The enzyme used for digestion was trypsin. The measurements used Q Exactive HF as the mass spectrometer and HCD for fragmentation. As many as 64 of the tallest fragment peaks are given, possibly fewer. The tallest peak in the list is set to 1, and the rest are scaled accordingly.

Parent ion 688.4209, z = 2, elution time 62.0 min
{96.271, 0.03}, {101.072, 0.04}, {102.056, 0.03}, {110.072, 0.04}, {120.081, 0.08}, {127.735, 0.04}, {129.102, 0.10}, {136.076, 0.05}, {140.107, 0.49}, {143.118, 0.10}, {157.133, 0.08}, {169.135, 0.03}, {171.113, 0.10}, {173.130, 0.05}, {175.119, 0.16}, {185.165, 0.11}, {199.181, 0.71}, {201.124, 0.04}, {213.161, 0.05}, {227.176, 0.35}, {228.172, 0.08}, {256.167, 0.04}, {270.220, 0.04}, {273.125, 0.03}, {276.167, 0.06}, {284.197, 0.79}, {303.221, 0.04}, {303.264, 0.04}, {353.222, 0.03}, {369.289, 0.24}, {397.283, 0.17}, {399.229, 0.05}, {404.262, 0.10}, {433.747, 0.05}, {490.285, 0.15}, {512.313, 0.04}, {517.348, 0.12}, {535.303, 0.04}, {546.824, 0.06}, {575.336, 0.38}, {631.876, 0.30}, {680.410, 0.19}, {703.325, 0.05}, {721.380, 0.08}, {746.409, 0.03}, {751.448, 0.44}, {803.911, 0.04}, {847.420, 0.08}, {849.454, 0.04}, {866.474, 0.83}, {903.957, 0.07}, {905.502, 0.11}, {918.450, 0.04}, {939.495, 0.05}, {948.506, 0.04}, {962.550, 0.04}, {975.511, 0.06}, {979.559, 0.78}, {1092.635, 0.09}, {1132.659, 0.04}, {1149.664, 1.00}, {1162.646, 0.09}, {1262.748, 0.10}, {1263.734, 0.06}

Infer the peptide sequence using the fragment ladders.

The precursor ion (m/z 688.4209, charge 2+) has a neutral mass of 1374.827 Da.

Reading from the C-terminal end, the y series starts at water plus a proton (19.018):
y1 175.119: +156.101 = R
y2 276.167: +101.048 = T
y3 404.262: +128.095 = K
y4 517.348: +113.086 = L/I
y5 680.410: +163.062 = Y
y6 751.448: +71.038 = A
y7 866.474: +115.026 = D
y8 979.559: +113.085 = L/I
y9 1092.635: +113.076 = L/I
y10 1149.664: +57.029 = G
y11 1262.748: +113.084 = L/I
Beyond the last y ion, up to the whole peptide (MH+): 113.09 = L/I

b ions, from the N-terminus, starting at a proton (1.007):
b2 227.176: +226.169 = tentatively L/I + L/I
b3 284.197: +57.021 = G
b4 397.283: +113.086 = L/I

Sequence matched: ILGLLDAYLKTR (theoretical mass 1374.823 Da). Caveat: nothing in these steps tells L from I.

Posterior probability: 99%
Fragment ions: 136.076 = imm. Y, 143.118 = int. LG-CO, 171.113 = int. LG, 175.119 = y1, 199.181 = a2, 227.176 = b2, 276.167 = y2, 284.197 = b3, 369.289 = a4, 397.283 = b4, 404.262 = y3, 490.285 = y8^2+, 517.348 = y4, 546.824 = y9^2+, 575.336 = y10^2+, 631.876 = y11^2+, 680.410 = y5, 751.448 = y6, 849.454 = y7-NH3, 866.474 = y7, 979.559 = y8, 1092.635 = y9, 1149.664 = y10, 1262.748 = y11